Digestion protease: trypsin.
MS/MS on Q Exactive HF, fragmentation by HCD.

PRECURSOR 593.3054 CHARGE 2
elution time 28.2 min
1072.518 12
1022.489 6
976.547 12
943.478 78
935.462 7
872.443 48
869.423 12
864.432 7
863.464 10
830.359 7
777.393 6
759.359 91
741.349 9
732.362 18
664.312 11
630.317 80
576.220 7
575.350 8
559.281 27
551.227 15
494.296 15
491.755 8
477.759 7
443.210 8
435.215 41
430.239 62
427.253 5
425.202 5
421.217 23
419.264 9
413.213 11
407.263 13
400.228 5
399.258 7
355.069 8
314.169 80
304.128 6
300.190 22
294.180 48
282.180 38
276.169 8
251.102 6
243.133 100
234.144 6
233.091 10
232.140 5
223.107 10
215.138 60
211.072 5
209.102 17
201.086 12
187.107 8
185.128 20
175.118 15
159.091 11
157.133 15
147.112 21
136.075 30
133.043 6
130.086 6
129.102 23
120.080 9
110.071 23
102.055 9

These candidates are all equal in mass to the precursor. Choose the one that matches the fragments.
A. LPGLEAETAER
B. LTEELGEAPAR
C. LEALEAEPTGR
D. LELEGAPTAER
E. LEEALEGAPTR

Best fit: C
Count of matched b and y ions: 2 for A, 3 for B, 12 for C, 4 for D and 7 for E.

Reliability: almost certain
Peak assignments: 102.055 (imm E), 157.133 (internal-AL-28), 175.118 (y1), 185.128 (internal-AL), 201.086 (internal-EA), 215.138 (a2), 232.140 (y2), 243.133 (b2), 314.169 (b3), 399.258 (a4), 413.213 (y4-17), 427.253 (b4), 430.239 (y4), 443.210 (internal-EALE), 559.281 (y5), 630.317 (y6), 741.349 (y7-18), 759.359 (y7), 872.443 (y8), 943.478 (y9), 1072.518 (y10)